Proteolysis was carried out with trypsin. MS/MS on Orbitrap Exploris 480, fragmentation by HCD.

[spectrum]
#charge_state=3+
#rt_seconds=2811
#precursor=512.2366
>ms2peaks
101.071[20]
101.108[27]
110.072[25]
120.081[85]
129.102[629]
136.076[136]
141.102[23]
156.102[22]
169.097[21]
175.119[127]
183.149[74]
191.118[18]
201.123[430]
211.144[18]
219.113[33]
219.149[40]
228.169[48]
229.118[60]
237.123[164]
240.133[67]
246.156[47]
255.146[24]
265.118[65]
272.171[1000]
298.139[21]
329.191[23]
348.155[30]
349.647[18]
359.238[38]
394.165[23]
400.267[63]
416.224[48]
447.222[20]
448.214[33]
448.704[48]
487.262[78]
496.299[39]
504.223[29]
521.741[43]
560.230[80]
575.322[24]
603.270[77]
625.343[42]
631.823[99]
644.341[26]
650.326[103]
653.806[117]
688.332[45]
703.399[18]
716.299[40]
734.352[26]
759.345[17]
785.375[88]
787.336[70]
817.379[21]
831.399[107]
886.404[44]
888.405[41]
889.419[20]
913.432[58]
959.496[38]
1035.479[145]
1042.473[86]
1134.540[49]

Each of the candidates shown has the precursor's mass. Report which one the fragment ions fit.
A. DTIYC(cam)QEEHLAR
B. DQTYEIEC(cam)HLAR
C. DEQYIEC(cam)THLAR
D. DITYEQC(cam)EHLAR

Best fit: D

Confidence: almost certain
Peak identities: 101.071 (imm Q), 110.072 (imm H), 136.076 (imm Y), 175.119 (y1), 201.123 (a2), 229.118 (b2), 246.156 (y2), 359.238 (y3), 448.214 (y7-18^2), 448.704 (y7-17^2), 496.299 (y4), 521.741 (y8^2), 603.270 (y9^2), 625.343 (y5), 785.375 (y6), 913.432 (y7), 1042.473 (y8)
Further peaks fit a co-eluting peptide: HFDGTTGAVYASPGR/3 at m/z 512.58, with 329.191 (y3), 416.224 (y4), 487.262 (y5), 650.326 (y6), 716.299 (b7), 787.336 (b8), 886.404 (b9)